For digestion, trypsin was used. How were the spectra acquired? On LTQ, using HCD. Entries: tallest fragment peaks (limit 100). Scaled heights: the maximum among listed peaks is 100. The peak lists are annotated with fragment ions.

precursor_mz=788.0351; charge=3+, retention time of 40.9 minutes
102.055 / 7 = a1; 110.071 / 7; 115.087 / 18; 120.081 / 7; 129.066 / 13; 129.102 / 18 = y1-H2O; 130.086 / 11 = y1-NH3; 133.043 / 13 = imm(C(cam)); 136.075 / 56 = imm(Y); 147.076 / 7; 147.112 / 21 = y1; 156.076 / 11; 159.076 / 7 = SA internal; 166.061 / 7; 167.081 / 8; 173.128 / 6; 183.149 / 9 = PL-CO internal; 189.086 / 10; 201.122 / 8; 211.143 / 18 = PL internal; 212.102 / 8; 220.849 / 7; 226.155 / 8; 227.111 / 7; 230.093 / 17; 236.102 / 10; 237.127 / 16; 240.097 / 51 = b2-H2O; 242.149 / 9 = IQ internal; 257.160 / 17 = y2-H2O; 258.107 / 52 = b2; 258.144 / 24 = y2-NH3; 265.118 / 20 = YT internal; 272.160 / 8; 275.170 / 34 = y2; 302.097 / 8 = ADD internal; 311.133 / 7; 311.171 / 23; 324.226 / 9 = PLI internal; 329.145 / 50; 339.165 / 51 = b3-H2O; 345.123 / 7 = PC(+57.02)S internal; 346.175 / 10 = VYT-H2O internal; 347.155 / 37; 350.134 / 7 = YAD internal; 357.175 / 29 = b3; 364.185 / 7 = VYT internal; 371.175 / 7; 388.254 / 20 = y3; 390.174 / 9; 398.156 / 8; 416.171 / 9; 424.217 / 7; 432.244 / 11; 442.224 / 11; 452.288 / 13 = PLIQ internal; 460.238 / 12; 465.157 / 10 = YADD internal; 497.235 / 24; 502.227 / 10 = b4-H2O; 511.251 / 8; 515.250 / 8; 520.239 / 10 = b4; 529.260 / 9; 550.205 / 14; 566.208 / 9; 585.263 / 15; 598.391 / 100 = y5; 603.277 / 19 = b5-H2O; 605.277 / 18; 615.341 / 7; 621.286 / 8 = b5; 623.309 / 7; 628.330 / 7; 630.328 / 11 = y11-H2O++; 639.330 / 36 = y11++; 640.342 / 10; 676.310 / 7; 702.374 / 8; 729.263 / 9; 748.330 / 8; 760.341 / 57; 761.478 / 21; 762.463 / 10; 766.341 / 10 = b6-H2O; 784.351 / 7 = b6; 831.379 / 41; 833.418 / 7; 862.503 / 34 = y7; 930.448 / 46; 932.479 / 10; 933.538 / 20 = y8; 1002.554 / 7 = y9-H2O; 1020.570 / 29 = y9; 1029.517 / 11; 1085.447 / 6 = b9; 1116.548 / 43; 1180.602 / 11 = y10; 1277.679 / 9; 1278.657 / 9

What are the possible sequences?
{"EQVYTYADDPC(+57.02)SATYPLIQK": "near certain"}
Probable second peptide in the scan: VHDASIPKPEQLIVMSPSGVQK, charge 3, m/z 787.43; its peaks: y6 615.341, b6 623.309, y7 702.374, y8 833.418, y9 932.479